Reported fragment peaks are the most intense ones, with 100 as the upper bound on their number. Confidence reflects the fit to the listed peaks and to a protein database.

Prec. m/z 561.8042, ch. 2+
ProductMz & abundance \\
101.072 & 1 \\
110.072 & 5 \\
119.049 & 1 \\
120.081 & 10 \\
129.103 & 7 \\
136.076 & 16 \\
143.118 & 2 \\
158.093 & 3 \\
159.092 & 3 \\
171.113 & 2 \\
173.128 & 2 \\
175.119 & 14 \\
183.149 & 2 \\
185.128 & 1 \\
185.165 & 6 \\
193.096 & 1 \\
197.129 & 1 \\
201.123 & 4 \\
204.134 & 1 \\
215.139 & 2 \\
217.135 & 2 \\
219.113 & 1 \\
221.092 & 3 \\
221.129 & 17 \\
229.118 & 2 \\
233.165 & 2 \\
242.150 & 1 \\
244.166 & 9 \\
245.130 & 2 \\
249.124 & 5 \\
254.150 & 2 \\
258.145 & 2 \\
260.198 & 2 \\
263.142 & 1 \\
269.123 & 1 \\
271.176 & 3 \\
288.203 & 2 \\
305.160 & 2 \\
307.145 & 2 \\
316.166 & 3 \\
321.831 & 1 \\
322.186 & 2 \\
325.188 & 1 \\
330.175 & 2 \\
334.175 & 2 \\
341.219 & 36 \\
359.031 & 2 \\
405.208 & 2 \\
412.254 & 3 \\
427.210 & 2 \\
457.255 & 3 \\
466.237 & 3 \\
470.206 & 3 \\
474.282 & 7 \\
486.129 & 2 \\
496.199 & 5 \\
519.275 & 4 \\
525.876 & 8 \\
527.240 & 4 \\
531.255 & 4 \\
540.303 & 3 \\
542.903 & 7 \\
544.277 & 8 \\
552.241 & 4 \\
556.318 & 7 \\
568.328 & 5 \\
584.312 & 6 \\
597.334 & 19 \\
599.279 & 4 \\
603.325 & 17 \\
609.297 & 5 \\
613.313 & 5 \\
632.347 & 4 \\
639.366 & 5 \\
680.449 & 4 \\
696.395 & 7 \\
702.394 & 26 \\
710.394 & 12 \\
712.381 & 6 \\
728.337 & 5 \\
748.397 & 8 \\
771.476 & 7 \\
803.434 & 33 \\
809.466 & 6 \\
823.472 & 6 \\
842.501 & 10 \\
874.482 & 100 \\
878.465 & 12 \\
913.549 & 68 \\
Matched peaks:
175.12 → y1
288.20 → y2
474.28 → y3
603.33 → y4
702.39 → y5
803.43 → y6
874.48 → y7
249.12 → b2
158.09 → y1-NH3
271.18 → y2-NH3
457.26 → y3-NH3
221.13 → a2
120.08 → F immonium
159.09 → W immonium
What it could be:
1. TFATVEWLR (prob. 99%)
Share of listed intensity explained: 37% | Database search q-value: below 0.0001 | Neutral mass: 1121.594 Da | Order not fixed by the main ion series: T1-F2
Likely interfering peptide: YGLLFHAALVGQAPPK, charge 3, m/z 561.32; its peaks: b2 221.09, y2 244.17, b3 334.18, y3 341.22, y4 412.25, y6 597.33

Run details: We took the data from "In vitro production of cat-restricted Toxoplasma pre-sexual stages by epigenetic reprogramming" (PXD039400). Species in the dataset: Homo sapiens and Toxoplasma gondii RH. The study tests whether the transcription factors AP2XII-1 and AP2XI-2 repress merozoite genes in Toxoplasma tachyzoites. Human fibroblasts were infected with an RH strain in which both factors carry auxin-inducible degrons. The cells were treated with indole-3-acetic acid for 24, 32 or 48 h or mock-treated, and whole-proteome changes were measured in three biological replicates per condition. The protease used was trypsin. Recorded on Q Exactive HF.